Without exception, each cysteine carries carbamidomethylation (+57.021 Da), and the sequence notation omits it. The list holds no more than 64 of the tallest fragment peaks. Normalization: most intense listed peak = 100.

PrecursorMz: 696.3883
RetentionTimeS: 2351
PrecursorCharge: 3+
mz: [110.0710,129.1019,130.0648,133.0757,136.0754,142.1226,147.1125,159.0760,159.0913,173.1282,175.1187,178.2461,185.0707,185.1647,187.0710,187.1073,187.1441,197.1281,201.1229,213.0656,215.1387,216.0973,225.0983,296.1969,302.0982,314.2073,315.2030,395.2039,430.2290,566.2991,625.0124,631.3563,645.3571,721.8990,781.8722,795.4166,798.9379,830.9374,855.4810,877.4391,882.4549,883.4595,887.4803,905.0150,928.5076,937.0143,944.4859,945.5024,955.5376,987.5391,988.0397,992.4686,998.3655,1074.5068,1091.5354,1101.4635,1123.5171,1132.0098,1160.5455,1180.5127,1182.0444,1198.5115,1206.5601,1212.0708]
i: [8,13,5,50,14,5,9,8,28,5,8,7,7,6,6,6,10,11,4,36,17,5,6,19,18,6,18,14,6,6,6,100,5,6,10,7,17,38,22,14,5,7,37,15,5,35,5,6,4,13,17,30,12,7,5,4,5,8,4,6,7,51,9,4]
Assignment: LTVIAM[Oxidation]IIRN[Deamidated]DGKIENAAK
Assignment confidence: fairly confident, 95%
PTMs: oxidation on M6 and deamidation on N10
Calculated monoisotopic mass: 2086.1456 Da
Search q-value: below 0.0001
Measured neutral mass: 2086.143 Da
Residues whose order the peaks leave open: I7-N10, D11-K13, I14-A18
Ion assignments: 129.1019 is y1-H2O | 147.1125 is y1 | 187.1441 is a2 | 197.1281 is b2-H2O | 201.1229 is y2-NH3 | 215.1387 is b2 | 296.1969 is b3-H2O | 314.2073 is b3 | 625.0124 is y17+++ | 645.3571 is b6 | 721.8990 is b13++ | 795.4166 is y14++ | 798.9379 is y15-CH4SO++ | 830.9374 is y15++ | 855.4810 is y16-CH4SO++ | 887.4803 is y16++ | 905.0150 is y17-CH4SO++ | 928.5076 is y17-NH3++ | 937.0143 is y17++ | 945.5024 is y9 | 955.5376 is y18-CH4SO++ | 987.5391 is y18++ | 988.0397 is y18++ M+1

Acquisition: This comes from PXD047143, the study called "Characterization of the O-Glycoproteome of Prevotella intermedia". Material from Prevotella intermedia ATCC 25611 = DSM 20706 was analysed. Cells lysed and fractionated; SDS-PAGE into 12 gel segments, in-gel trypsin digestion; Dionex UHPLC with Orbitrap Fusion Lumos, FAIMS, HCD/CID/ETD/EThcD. Conditions of this sample: strain: ATCC 25611. Digest: trypsin. Mass spectrometer used: Orbitrap Fusion Lumos.